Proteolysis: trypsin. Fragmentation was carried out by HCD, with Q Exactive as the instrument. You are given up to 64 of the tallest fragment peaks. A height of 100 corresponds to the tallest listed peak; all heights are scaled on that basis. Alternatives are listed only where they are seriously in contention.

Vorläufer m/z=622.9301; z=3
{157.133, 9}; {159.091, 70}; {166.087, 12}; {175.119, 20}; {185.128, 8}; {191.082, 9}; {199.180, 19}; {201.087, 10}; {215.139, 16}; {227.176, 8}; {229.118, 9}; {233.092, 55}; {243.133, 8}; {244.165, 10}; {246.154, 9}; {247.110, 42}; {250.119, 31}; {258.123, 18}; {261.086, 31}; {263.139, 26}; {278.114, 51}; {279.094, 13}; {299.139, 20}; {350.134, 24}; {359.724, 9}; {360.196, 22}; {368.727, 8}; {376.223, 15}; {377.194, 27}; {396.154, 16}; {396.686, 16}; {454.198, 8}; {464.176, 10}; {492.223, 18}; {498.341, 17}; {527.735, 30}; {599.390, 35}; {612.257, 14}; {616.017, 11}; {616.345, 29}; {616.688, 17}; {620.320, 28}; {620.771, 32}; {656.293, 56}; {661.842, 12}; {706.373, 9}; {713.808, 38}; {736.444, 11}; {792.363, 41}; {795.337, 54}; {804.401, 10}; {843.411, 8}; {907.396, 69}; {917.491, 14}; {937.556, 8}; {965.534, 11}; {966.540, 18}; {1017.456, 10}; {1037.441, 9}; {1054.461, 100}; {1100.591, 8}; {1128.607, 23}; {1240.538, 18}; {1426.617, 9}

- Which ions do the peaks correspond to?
  175.119 y1
246.154 y2
377.194 y3
492.223 y4
620.320 y5
792.363 y7
396.686 y7^2
907.396 y8
454.198 y8^2
1054.461 y9
527.735 y9^2
1240.538 y10
620.771 y10^2
656.293 y11^2
1426.617 y12
713.808 y12^2
795.337 y13^2
278.114 b2
1037.441 y9-17
612.257 y10-17^2
261.086 b2-17
250.119 a2
258.123 internal AW
350.134 internal YDA
464.176 internal NYDA
159.091 imm. W

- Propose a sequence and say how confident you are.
  YNYDAWFN(deam)GDKDMAR, probability 99%

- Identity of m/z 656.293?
  m/z 656.293 represents y11^2, namely the last 11 residues (AWFNGDKDMAR), charge 2+.

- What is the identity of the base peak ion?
  The signal at m/z 1054.461 is annotated y9: the last 9 residues (FNGDKDMAR), charge 1+.